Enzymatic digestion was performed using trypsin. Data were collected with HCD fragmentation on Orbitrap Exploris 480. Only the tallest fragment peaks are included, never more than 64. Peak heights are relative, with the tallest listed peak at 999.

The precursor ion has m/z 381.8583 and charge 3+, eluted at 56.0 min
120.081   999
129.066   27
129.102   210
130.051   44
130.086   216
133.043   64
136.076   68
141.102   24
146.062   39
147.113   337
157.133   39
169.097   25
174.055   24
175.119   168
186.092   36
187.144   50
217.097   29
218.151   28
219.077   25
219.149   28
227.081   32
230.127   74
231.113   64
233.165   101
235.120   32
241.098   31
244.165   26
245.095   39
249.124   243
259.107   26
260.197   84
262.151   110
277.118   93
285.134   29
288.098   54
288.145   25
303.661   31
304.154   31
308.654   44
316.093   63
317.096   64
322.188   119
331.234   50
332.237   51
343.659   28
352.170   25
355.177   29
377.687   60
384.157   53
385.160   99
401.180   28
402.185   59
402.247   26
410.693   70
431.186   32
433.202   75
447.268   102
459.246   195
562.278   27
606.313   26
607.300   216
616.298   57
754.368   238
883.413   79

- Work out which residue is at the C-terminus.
  Arginine, R.

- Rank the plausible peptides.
  LFEFC(cam)K(cam)SR [fairly confident]

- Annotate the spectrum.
  - immonium F, 120.081
- immonium C(cam), 133.043
- y1, 175.119
- a2, 233.165
- y2, 262.151
- y4 2+, 304.154
- y5 2+, 377.687
- b6-NH3 2+, 433.202
- y3, 447.268
- y4, 607.300
- y5, 754.368
- y6, 883.413

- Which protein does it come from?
  NADP-dependent oxidoreductase domain-containing protein (A0A8R2ALZ1), residues 196 to 203; it is shared, with other genes numbering 1.

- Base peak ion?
  You are looking at immonium F at m/z 120.081, which corresponds to the immonium ion of phenylalanine.

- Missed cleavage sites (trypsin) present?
  Zero.

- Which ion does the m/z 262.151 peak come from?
  Peak m/z 262.151 -> y2: the last 2 residues (SR), charge 1+.